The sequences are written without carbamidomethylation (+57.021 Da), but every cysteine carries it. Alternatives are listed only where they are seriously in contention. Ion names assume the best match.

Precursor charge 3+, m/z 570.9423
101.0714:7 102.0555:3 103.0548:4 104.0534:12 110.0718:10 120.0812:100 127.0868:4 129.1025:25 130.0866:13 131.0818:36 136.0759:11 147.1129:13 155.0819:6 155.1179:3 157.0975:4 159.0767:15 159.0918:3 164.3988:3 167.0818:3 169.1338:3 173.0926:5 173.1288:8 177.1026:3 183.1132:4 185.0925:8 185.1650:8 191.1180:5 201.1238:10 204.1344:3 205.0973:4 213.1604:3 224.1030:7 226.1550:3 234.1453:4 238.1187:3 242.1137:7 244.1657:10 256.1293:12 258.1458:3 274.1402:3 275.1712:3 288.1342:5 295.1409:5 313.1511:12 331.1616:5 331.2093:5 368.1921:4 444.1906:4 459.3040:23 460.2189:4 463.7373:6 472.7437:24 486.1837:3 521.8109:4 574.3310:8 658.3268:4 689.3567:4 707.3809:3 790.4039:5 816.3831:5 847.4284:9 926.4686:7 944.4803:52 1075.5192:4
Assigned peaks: [(104.0534, "imm. M"), (120.0812, "imm. F"), (127.0868, "int(PG-CO)"), (129.1025, "y1-H2O"), (130.0866, "y1-NH3"), (131.0818, "a2"), (147.1129, "y1"), (155.0819, "int(PG)"), (159.0767, "b2"), (173.0926, "int(TA)"), (177.1026, "int(FG-CO)"), (204.1344, "y2"), (205.0973, "int(FG)"), (238.1187, "int(PGT-H2O)"), (256.1293, "int(PGT)"), (274.1402, "int(TTA)"), (288.1342, "b3-H2O"), (331.1616, "int(GTTA)"), (459.3040, "y4"), (463.7373, "y9-H2O^2+"), (472.7437, "y9^2+"), (486.1837, "int(PGTDD)"), (574.3310, "y5"), (689.3567, "y6"), (790.4039, "y7"), (847.4284, "y8"), (926.4686, "y9-H2O"), (944.4803, "y9"), (1075.5192, "y10")]
Hits:
* SAFGTTAMPGTDDVRGK (confident, 99%)
Molecular formula: C71H115N21O26S
Calculated monoisotopic mass: 1709.8043 Da
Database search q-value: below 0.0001
From protein: Melanophilin (Mlph, Q91V27)
Order taken from the database: S1-A2, F3-A7, V14-R15

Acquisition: The sample was prepared from Mus musculus. Recorded for this sample: fraction: SAX fraction pH 11. The digest was prepared with trypsin. Fragmentation by HCD.